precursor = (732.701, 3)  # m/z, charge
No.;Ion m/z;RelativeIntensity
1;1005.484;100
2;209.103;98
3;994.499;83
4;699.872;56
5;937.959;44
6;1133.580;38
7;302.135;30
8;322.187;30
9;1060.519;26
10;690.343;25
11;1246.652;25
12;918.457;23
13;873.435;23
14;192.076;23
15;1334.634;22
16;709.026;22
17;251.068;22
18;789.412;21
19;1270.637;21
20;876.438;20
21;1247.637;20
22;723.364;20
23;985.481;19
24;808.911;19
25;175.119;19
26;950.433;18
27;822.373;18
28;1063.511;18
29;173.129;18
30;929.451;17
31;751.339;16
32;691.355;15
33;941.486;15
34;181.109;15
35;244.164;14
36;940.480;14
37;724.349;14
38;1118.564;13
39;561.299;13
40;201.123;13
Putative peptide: AHLEEGNAQLKSEVEELGSR
Reliability: 0.99
Other contenders: none
Modifications: none
Matched intensity: 61%
Backbone bonds with an ion: 15 of 19
From protein: Myosin motor domain-containing protein (pdam_00005731, A0A3M6UZZ8)
Order taken from the database: G6-N7, E16-S19
Interpreted peaks: 175.119: y1, 181.109: a2, 209.103: b2, 322.187: b3, 561.299: y5, 690.343: y6, 709.026: y19 3+, 751.339: b7, 789.412: y7, 808.911: y15 2+, 822.373: b8, 873.435: y16 2+, 918.457: y8, 929.451: y17-NH3 2+, 937.959: y17 2+, 950.433: b9, 994.499: y18 2+, 1005.484: y9, 1063.511: b10, 1133.580: y10

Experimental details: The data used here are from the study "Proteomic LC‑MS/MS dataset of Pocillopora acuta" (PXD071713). The sample material stems from Pocillopora acuta. The sample: material: whole larvae (pool of 10); time: planula larva. Digestion was done with trypsin. The spectra come from Q Exactive HF, and fragmentation was by HCD.